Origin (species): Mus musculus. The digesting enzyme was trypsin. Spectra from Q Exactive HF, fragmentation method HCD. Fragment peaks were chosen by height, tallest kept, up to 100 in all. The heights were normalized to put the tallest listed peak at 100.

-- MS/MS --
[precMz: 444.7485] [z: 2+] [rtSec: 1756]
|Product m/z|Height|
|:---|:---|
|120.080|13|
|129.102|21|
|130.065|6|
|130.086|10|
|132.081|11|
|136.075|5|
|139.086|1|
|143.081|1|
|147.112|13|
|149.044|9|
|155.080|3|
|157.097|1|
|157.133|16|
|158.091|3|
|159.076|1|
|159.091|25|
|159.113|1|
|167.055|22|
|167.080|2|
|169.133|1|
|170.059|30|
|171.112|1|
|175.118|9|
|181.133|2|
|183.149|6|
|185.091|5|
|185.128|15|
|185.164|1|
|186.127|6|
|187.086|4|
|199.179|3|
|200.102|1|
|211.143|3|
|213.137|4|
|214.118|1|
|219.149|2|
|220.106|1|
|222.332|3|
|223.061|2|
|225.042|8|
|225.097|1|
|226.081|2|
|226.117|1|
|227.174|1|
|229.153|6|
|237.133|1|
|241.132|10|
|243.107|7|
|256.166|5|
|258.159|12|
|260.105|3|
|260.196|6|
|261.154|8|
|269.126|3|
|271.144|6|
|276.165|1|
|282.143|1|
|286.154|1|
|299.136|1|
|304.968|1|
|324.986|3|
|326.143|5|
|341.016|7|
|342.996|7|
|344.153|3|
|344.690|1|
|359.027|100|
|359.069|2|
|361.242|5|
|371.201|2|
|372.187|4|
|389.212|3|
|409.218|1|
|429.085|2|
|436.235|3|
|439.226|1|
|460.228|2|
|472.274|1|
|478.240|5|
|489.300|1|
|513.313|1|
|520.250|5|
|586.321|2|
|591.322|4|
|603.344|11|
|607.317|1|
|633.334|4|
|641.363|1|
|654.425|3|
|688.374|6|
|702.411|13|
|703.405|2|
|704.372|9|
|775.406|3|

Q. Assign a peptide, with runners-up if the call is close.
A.
1. LAALMQNK, 0.99

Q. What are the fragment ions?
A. y1-H2O (129.102) | y1-NH3 (130.086) | y1 (147.112) | a2 (157.133) | b2 (185.128) | b3 (256.166) | y2 (261.154) | y3-H2O (371.201) | y3-NH3 (372.187) | y3 (389.212) | parent-NH3^2 (436.235) | y4 (520.250) | y5 (633.334) | y6 (704.372) | y7 (775.406)
Looks chimeric with: WVNQTLK, charge 2, m/z 444.75; its peaks: y2 (260.196) | b2 (286.154) | y3 (361.242) | y4 (489.300) | y5 (603.344) | y6 (702.411)